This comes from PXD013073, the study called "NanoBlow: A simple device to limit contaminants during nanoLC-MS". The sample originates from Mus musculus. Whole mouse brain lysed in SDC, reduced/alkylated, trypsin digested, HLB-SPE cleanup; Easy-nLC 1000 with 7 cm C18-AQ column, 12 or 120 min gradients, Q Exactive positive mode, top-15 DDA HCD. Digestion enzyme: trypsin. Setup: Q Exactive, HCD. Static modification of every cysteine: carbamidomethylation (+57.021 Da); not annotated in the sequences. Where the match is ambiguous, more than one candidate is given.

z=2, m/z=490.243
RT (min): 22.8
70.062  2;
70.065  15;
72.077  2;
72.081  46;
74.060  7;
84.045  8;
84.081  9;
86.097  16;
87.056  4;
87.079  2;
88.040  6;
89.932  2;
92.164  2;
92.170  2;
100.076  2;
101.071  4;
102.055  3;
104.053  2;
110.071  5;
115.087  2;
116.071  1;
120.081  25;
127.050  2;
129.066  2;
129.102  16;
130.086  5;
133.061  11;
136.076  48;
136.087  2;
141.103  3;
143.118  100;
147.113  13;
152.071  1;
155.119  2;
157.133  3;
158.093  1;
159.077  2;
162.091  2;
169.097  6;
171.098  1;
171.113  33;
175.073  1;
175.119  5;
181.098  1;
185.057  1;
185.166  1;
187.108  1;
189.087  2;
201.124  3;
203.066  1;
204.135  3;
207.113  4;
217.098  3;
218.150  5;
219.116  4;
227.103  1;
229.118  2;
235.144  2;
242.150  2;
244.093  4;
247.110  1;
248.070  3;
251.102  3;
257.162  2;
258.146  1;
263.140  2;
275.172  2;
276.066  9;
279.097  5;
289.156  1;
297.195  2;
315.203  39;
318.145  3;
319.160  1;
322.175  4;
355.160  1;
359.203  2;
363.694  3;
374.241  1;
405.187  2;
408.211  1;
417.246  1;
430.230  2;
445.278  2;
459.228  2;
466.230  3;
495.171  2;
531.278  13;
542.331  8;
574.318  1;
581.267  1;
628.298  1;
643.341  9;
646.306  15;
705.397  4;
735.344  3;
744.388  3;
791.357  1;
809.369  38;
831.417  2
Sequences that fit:
#1 AVYDTDPAK (99%)
Calculated monoisotopic mass: 978.4658 Da
Matched intensity: 66%
Backbone bonds with an ion: 7 of 8
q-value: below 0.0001
Protein: Glycolipid transfer protein (Gltp, Q9JL62)
Species: Mus musculus
Neutral mass: 978.471 Da
Order taken from the database: A1-V2
Annotation: 147.11 [y1], 218.15 [y2], 315.20 [y3], 430.23 [y4], 531.28 [y5], 646.31 [y6], 809.37 [y7], 405.19 [y7++], 171.11 [b2], 129.10 [y1-H2O], 130.09 [y1-NH3], 201.12 [y2-NH3], 297.20 [y3-H2O], 628.30 [y6-H2O], 791.36 [y7-H2O], 143.12 [a2], 141.10 [int(PA-CO)], 169.10 [int(PA)], 235.14 [int(VY-CO)], 251.10 [int(YD-CO)], 263.14 [int(VY)], 279.10 [int(YD)], 495.17 [int(YDTD)], 70.07 [imm P], 72.08 [imm V], 74.06 [imm T], 84.08 [imm K-NH3], 88.04 [imm D], 136.08 [imm Y]